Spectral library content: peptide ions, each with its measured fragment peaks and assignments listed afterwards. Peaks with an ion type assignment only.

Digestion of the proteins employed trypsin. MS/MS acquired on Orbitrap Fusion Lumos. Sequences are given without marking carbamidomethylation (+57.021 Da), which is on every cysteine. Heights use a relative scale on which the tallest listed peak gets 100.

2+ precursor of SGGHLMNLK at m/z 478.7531
110.071 = 43 (imm. H)
117.065 = 7 (a2)
129.102 = 75 (y1-H2O)
130.086 = 51 (y1-NH3)
145.060 = 14 (b2)
147.113 = 78 (y1)
167.092 = 11 (internal GH-CO)
195.087 = 17 (internal GH)
246.089 = 10 (internal MN)
251.150 = 8 (internal HL)
252.110 = 9 (internal GGH)
260.196 = 21 (y2)
311.146 = 39 (a4)
339.142 = 57 (b4)
349.158 = 6 (b7++)
359.174 = 21 (internal LMN)
365.192 = 6 (internal GGHL)
374.241 = 18 (y3)
406.725 = 19 (y7++)
424.231 = 24 (a5)
434.214 = 6 (b5-H2O)
452.226 = 55 (b5)
505.277 = 53 (y4)
565.257 = 6 (b6-H2O)
583.262 = 25 (b6)
618.362 = 68 (y5)
669.313 = 8 (a7)
679.301 = 6 (b7-H2O)
697.307 = 64 (b7)
755.422 = 64 (y6)
810.392 = 17 (b8)
869.461 = 42 (y8)
956.495 = 100 (prec)
Confidence in the match: confident

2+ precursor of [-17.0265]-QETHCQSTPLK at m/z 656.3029
110.071 = 28 (imm. H)
129.102 = 33 (y1-H2O)
130.086 = 30 (y1-NH3)
133.042 = 4 (imm. C(cam))
147.113 = 79 (y1)
183.149 = 21 (internal PL-CO)
211.119 = 5 (internal TH-CO)
211.143 = 17 (internal PL)
239.113 = 5 (internal TH)
260.197 = 21 (y2)
339.239 = 5 (y3-H2O)
357.249 = 96 (y3)
451.193 = 43 (a4)
458.296 = 9 (y4)
479.186 = 43 (b4)
545.327 = 9 (y5)
611.222 = 21 (a5)
639.218 = 34 (b5)
673.385 = 15 (y6)
767.276 = 68 (b6)
815.405 = 5 (y7-H2O)
833.416 = 58 (y7)
836.300 = 17 (b7-H2O)
854.303 = 21 (b7)
927.357 = 11 (a8)
937.344 = 100 (b8-H2O)
955.356 = 44 (b8)
970.477 = 41 (y8)
1034.399 = 4 (b9-H2O)
1071.528 = 12 (y9)
1165.495 = 13 (b10)
Confidence in the match: confident

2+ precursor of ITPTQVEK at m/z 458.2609
101.071 = 2 (imm. Q)
102.055 = 1 (imm. E)
129.102 = 6 (y1-H2O)
130.086 = 3 (y1-NH3)
147.113 = 6 (y1)
171.113 = 5 (internal TP-CO)
181.096 = 2 (internal TP-H2O)
187.144 = 40 (a2)
197.128 = 1 (b2-H2O)
199.108 = 5 (internal TP)
215.138 = 17 (b2)
228.133 = 2 (internal QV)
230.113 = 4 (internal TQ)
258.145 = 3 (y2-H2O)
276.155 = 5 (y2)
309.155 = 12 (internal PTQ-H2O)
327.167 = 20 (internal PTQ)
339.165 = 1 (internal QVE-H2O)
357.176 = 2 (internal QVE)
375.223 = 7 (y3)
401.718 = 2 (y7++)
426.234 = 13 (internal PTQV)
428.214 = 1 (internal TPTQ)
485.272 = 3 (y4-H2O)
486.259 = 5 (y4-NH3)
503.280 = 8 (y4)
555.277 = 8 (internal PTQVE)
586.321 = 3 (y5-H2O)
604.328 = 23 (y5)
683.369 = 5 (y6-H2O)
701.381 = 100 (y6)
802.428 = 8 (y7)
Confidence in the match: confident